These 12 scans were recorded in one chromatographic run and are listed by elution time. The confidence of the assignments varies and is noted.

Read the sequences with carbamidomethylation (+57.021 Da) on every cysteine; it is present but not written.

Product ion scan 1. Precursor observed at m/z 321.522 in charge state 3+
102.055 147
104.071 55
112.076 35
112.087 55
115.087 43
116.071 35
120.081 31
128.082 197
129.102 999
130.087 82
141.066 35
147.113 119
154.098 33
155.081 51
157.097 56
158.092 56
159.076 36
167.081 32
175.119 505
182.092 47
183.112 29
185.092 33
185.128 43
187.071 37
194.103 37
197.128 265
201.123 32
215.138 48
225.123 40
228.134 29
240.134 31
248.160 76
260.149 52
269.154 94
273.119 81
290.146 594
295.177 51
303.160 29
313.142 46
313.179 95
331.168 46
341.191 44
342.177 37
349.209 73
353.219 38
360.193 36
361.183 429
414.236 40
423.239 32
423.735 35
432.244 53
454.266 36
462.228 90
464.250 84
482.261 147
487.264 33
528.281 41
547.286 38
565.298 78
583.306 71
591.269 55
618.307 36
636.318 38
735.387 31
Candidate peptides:
1) VKVEGTTTK, 0.90
Mods: none
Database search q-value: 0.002
Fragment annotation:
* 102.055 = immonium E
* 116.071 = y2-NH3²⁺
* 129.102 = y1-H2O
* 130.087 = y1-NH3
* 147.113 = y1
* 248.160 = y2
* 349.209 = y3
* 423.239 = y8-H2O²⁺
* 423.735 = y8-NH3²⁺
* 432.244 = y8²⁺
* 618.307 = y6-H2O
* 636.318 = y6
* 735.387 = y7

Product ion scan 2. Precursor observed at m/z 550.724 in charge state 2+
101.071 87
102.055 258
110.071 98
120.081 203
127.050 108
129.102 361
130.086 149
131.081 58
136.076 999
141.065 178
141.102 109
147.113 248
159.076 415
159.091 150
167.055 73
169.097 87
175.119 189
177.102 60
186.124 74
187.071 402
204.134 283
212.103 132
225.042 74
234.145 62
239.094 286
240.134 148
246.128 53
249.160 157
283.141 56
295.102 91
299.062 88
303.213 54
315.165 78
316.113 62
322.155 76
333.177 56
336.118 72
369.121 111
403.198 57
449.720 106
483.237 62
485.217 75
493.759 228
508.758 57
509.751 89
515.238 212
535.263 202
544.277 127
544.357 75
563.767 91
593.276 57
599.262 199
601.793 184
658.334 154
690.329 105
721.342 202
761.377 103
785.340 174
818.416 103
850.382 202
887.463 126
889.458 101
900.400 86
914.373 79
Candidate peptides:
1) GEEWNYM[Oxidation]R, 0.90
Mods: oxidation on M7
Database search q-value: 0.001
Fragment annotation:
* 102.055 = immonium E
* 136.076 = immonium Y
* 159.076 = a2
* 159.091 = immonium W
* 175.119 = y1
* 187.071 = b2
* 316.113 = b3
* 322.155 = y2
* 485.217 = y3
* 535.263 = y4-CH4SO
* 599.262 = y4
* 721.342 = y5-CH4SO
* 785.340 = y5
* 850.382 = y6-CH4SO
* 914.373 = y6

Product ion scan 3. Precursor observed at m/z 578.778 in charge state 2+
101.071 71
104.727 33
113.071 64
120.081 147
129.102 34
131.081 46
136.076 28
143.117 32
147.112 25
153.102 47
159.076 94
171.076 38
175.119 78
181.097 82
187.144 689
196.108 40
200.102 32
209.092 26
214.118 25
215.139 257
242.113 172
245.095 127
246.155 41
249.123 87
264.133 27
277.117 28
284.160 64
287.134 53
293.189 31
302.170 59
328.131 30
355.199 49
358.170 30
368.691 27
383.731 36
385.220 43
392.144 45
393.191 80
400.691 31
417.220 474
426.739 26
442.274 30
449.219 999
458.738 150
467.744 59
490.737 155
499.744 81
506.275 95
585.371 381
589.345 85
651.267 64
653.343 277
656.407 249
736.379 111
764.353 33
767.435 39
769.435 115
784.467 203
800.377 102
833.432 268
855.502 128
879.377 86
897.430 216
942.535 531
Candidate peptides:
1) ASTPM[Oxidation]FLM[Oxidation]AR, 0.99
Mods: oxidation on M5 and oxidation on M8
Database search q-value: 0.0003
Fragment annotation:
* 120.081 = immonium F
* 131.081 = a2
* 159.076 = b2
* 175.119 = y1
* 242.113 = b3-H2O
* 246.155 = y2
* 368.691 = y6-CH4SO²⁺
* 393.191 = y3
* 400.691 = y6²⁺
* 417.220 = y7-CH4SO²⁺
* 442.274 = y4-CH4SO
* 449.219 = y7²⁺
* 467.744 = y8-CH4SO²⁺
* 490.737 = y8-H2O²⁺
* 499.744 = y8²⁺
* 506.275 = y4
* 589.345 = y5-CH4SO
* 653.343 = y5
* 736.379 = y6-CH4SO
* 800.377 = y6
* 833.432 = y7-CH4SO
* 897.430 = y7
Likely interfering peptide: TLSAQAPVLTR (2+), giving b2 215.139, b3 302.170, y5 585.371, y6 656.407, y7 784.467, y8 855.502, y9 942.535

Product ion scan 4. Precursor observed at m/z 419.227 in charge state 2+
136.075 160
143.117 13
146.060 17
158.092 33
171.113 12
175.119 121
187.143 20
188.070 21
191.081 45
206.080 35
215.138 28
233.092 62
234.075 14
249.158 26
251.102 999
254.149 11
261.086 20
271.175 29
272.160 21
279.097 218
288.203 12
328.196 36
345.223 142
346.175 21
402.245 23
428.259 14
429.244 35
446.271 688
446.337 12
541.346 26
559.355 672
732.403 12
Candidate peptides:
1) DYITGIR, 0.50
2) DYITGLR, 0.50
Fragment annotation, taking the likeliest candidate:
* 136.075 = immonium Y
* 143.117 = internal GI-CO
* 158.092 = y1-NH3
* 171.113 = internal GI
* 175.119 = y1
* 187.143 = internal IT-CO
* 215.138 = internal IT
* 251.102 = a2
* 254.149 = internal ITG-H2O
* 261.086 = b2-H2O
* 271.175 = y2-NH3
* 272.160 = internal ITG
* 279.097 = b2
* 288.203 = y2
* 328.196 = y3-NH3
* 345.223 = y3
* 428.259 = y4-H2O
* 429.244 = y4-NH3
* 446.271 = y4
* 541.346 = y5-H2O
* 559.355 = y5

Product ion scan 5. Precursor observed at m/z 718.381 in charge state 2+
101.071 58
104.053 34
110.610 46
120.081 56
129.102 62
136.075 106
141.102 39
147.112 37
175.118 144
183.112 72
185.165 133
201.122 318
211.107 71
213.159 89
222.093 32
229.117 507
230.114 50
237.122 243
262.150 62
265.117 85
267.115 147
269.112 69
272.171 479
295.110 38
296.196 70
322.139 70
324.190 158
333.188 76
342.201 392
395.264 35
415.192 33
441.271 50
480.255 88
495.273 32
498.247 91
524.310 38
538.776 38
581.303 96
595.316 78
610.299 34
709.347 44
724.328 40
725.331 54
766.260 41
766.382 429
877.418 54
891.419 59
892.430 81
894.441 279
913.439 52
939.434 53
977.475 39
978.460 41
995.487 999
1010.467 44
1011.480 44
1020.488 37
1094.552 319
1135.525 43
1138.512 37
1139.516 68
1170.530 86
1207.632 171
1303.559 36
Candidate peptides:
1) EVLVTQGQTFASR, 0.99
Mods: none
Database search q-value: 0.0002
Protein: Cytochrome P450 (AXG93_3218s1280, A0A176WJC2)
Position in protein: 106-118
Fragment annotation:
* 101.071 = immonium Q
* 120.081 = immonium F
* 175.118 = y1
* 185.165 = internal VL-CO
* 201.122 = a2
* 211.107 = b2-H2O
* 213.159 = internal VL
* 229.117 = b2
* 230.114 = internal TQ
* 262.150 = y2
* 324.190 = b3-H2O
* 333.188 = y3
* 342.201 = b3
* 415.192 = internal TQGQ
* 441.271 = b4
* 480.255 = y4
* 498.247 = y9²⁺
* 524.310 = b5-H2O
* 538.776 = y10-H2O²⁺
* 581.303 = y5
* 595.316 = y11-H2O²⁺
* 766.382 = y7
* 877.418 = y8-NH3
* 894.441 = y8
* 977.475 = y9-H2O
* 978.460 = y9-NH3
* 995.487 = y9
* 1094.552 = y10
* 1207.632 = y11

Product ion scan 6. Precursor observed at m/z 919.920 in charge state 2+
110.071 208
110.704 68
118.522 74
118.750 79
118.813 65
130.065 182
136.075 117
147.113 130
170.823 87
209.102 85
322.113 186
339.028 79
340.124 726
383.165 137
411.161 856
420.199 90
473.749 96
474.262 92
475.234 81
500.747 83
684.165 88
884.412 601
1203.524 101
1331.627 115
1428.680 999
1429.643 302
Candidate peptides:
1) DSHAPGAGYVPQSDFYK, 0.90
Mods: none
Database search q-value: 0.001
Fragment annotation:
* 110.071 = immonium H
* 136.075 = immonium Y
* 147.113 = y1
* 209.102 = internal HA
* 322.113 = b3-H2O
* 340.124 = b3
* 383.165 = a4
* 411.161 = b4
* 884.412 = y7
* 1331.627 = y12
* 1428.680 = y13

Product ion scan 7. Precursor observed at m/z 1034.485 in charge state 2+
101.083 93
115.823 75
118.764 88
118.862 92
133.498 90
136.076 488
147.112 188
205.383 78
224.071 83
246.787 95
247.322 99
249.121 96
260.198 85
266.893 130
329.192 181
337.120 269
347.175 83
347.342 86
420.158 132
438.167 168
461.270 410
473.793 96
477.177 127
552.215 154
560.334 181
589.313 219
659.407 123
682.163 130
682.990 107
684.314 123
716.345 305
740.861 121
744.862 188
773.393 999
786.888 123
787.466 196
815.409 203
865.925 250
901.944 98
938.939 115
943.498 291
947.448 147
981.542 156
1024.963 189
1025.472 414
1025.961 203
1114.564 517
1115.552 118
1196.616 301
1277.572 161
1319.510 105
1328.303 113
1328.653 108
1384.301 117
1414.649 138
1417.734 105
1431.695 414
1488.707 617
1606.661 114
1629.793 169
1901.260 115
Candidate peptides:
1) SSGQGYGPGYGNGLPSPYGPR, 0.90
Mods: none
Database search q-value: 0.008
Protein: Uncharacterized protein (AXG93_2584s1480, A0A176VGN8)
Position in protein: 983-1003
Fragment annotation:
* 136.076 = immonium Y
* 329.192 = y3
* 589.313 = y5
* 716.345 = y14²⁺
* 744.862 = y15²⁺
* 773.393 = y7
* 938.939 = y19-NH3²⁺
* 943.498 = y9
* 947.448 = y19²⁺
* 1025.472 = precursor-H2O²⁺
* 1025.961 = precursor-NH3²⁺
* 1114.564 = y11
* 1414.649 = y14-NH3
* 1431.695 = y14
* 1488.707 = y15

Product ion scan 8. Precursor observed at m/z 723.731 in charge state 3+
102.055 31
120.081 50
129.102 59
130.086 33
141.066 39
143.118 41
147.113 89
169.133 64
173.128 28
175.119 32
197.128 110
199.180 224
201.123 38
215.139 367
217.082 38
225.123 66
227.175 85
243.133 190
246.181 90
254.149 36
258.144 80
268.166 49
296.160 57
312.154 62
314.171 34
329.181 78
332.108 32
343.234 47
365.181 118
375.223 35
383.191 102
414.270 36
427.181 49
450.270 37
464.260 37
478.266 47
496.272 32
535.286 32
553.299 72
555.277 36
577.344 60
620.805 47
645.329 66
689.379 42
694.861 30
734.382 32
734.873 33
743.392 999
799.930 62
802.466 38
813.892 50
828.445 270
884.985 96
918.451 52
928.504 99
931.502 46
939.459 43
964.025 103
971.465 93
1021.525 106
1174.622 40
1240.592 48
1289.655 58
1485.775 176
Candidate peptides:
1) ELASLGIPVDDKEINSIEVK, 0.90
Mods: none
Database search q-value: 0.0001
Protein: OTU domain-containing protein (AXG93_2318s1250, A0A176VN84)
Position in protein: 90-109
Fragment annotation:
* 102.055 = a1
* 129.102 = y1-H2O
* 130.086 = y1-NH3
* 147.113 = y1
* 169.133 = internal PV-CO
* 173.128 = internal SL-CO
* 197.128 = internal PV
* 201.123 = internal SL
* 215.139 = a2
* 225.123 = b2-H2O
* 243.133 = b2
* 246.181 = y2
* 258.144 = internal KE
* 268.166 = internal GIP
* 296.160 = b3-H2O
* 312.154 = internal PVD
* 314.171 = b3
* 329.181 = internal ASLG
* 375.223 = y3
* 383.191 = b4-H2O
* 427.181 = internal PVDD
* 496.272 = b5-H2O
* 553.299 = b6-H2O
* 555.277 = internal PVDDK
* 645.329 = y11²⁺
* 689.379 = y6
* 694.861 = y12²⁺
* 734.382 = y13-H2O²⁺
* 734.873 = y13-NH3²⁺
* 743.392 = y13²⁺
* 799.930 = y14²⁺
* 802.466 = y7
* 828.445 = y15²⁺
* 884.985 = y16²⁺
* 928.504 = y17²⁺
* 931.502 = y8
* 964.025 = y18²⁺
* 1174.622 = y10
* 1289.655 = y11
* 1485.775 = y13

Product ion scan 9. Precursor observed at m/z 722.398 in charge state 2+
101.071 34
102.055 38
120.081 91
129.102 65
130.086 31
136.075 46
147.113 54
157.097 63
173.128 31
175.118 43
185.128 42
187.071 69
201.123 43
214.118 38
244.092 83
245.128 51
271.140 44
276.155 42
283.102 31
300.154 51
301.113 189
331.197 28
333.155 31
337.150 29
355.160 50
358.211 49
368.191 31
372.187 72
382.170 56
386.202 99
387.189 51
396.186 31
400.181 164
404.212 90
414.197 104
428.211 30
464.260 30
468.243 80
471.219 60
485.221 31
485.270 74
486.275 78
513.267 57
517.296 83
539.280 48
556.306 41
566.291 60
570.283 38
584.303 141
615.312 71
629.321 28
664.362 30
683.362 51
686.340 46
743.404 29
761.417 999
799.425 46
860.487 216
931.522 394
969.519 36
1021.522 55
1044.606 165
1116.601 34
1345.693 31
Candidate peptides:
1) VGGGEIAVPFLQEK, 0.99
Mods: none
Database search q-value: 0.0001
Protein: DNA damage-inducible protein 1 (AXG93_3825s1150, A0A176WA46)
Position in protein: 346-359
Fragment annotation:
* 101.071 = immonium Q
* 102.055 = immonium E
* 120.081 = immonium F
* 129.102 = a2
* 130.086 = y1-NH3
* 147.113 = y1
* 157.097 = b2
* 185.128 = internal IA
* 187.071 = internal GE
* 214.118 = b3
* 244.092 = internal GGE
* 245.128 = internal PF
* 271.140 = b4
* 276.155 = y2
* 300.154 = internal GEI
* 301.113 = internal GGGE
* 358.211 = internal PFL
* 372.187 = a5
* 382.170 = b5-H2O
* 386.202 = y3-H2O
* 387.189 = y3-NH3
* 400.181 = b5
* 404.212 = y3
* 485.270 = a6
* 513.267 = b6
* 517.296 = y4
* 556.306 = a7
* 566.291 = b7-H2O
* 584.303 = b7
* 615.312 = internal PFLQE
* 664.362 = y5
* 743.404 = y6-H2O
* 761.417 = y6
* 860.487 = y7
* 931.522 = y8
* 1044.606 = y9

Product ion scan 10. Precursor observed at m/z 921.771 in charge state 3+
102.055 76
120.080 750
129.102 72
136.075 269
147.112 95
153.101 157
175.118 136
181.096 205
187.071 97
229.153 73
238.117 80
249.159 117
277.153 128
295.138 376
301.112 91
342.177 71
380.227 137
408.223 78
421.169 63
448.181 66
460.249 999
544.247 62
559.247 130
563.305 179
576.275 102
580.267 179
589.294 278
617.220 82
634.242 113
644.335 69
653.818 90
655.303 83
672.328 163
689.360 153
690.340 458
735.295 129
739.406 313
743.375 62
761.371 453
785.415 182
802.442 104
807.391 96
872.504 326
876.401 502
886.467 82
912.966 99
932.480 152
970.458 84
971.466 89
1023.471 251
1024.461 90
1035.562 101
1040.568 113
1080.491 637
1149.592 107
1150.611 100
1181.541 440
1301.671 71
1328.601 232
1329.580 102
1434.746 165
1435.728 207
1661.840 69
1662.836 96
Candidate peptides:
1) IYANNLLFGENGEFTGFDATEPTSR, 0.99
Mods: none
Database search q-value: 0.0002
Protein: phosphoserine phosphatase (AXG93_3217s1560, A0A176VWF6)
Position in protein: 213-237
Fragment annotation:
* 102.055 = immonium E
* 120.080 = immonium F
* 136.075 = immonium Y
* 175.118 = y1
* 187.071 = internal GE
* 249.159 = a2
* 277.153 = b2
* 301.112 = internal GEN
* 342.177 = internal NNL
* 421.169 = internal TGFD
* 448.181 = internal FGEN
* 460.249 = y4
* 559.247 = b5-NH3
* 576.275 = b5
* 589.294 = y5
* 672.328 = b6-NH3
* 689.360 = b6
* 690.340 = y6
* 761.371 = y7
* 785.415 = b7-NH3
* 802.442 = b7
* 876.401 = y8
* 932.480 = b8-NH3
* 1023.471 = y9
* 1080.491 = y10
* 1181.541 = y11
* 1328.601 = y12

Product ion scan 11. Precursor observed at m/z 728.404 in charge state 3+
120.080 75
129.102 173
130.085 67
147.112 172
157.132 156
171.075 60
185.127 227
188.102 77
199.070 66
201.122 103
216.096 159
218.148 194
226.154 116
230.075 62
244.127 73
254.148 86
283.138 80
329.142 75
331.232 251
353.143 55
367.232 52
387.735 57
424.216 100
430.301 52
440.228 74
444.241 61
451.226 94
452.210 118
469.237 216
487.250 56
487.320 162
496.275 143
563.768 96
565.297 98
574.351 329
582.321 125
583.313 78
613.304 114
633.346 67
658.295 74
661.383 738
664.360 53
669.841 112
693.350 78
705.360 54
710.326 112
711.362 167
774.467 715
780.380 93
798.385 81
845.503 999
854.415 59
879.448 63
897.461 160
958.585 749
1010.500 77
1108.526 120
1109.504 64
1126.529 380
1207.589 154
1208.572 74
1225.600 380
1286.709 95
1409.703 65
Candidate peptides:
1) QSPGVLESVGDGVIALSSGVLAK, 0.99
Mods: none
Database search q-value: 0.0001
Protein: Uncharacterized protein (AXG93_163s1270, A0A176VCA7)
Position in protein: 438-460
Fragment annotation:
* 129.102 = y1-H2O
* 130.085 = y1-NH3
* 147.112 = y1
* 157.132 = internal IA-CO
* 185.127 = internal IA
* 188.102 = a2
* 199.070 = b2-NH3
* 201.122 = y2-NH3
* 216.096 = b2
* 218.148 = y2
* 230.075 = internal GDG
* 244.127 = internal SVG
* 254.148 = internal PGV
* 329.142 = internal VGDG
* 331.232 = y3
* 353.143 = b4-NH3
* 367.232 = internal PGVL
* 387.735 = y8²⁺
* 430.301 = y4
* 451.226 = b5-H2O
* 452.210 = b5-NH3
* 469.237 = b5
* 487.320 = y5
* 496.275 = internal PGVLE
* 565.297 = b6-NH3
* 574.351 = y6
* 582.321 = b6
* 661.383 = y7
* 693.350 = b7-H2O
* 711.362 = b7
* 774.467 = y8
* 780.380 = b8-H2O
* 798.385 = b8
* 845.503 = y9
* 879.448 = b9-H2O
* 897.461 = b9
* 958.585 = y10
* 1108.526 = b12-H2O
* 1109.504 = b12-NH3
* 1126.529 = b12
* 1207.589 = b13-H2O
* 1208.572 = b13-NH3
* 1225.600 = b13

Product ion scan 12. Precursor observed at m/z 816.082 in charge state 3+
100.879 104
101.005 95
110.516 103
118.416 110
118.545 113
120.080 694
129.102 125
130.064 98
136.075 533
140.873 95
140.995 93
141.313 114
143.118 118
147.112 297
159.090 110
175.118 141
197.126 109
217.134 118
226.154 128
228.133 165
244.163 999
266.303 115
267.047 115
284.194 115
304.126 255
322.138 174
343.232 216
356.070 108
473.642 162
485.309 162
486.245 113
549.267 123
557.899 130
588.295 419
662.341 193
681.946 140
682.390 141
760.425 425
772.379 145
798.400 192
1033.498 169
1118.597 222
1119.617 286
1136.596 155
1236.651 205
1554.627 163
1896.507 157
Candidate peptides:
1) ASYINLSSNPYTDFIFQAAVPK, 0.90
Mods: none
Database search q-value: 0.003
Protein: AP-1 complex subunit gamma (AXG93_684s1310, A0A176W8X5)
Position in protein: 961-982
Fragment annotation:
* 120.080 = immonium F
* 129.102 = y1-H2O
* 136.075 = immonium Y
* 147.112 = y1
* 197.126 = internal VP
* 226.154 = y2-H2O
* 228.133 = internal IN
* 244.163 = y2
* 304.126 = b3-H2O
* 322.138 = b3
* 343.232 = y3
* 485.309 = y5
* 549.267 = b5
* 662.341 = b6
* 760.425 = y7
* 1118.597 = y10-NH3
* 1236.651 = y11

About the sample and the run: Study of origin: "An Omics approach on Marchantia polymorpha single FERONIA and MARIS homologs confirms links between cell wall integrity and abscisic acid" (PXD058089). Species of origin: Marchantia polymorpha. Experimental condition: run type: fraction series; material: thallus with rhizoids; pooled conditions: Tak-1, Tak-2, Mpfer-1, Mpmri-1; extract: strong cation exchange fractionation; fraction: SCX fraction 6. The digest was prepared with trypsin. For these measurements the instrument was Q Exactive Plus and fragmentation was done by HCD.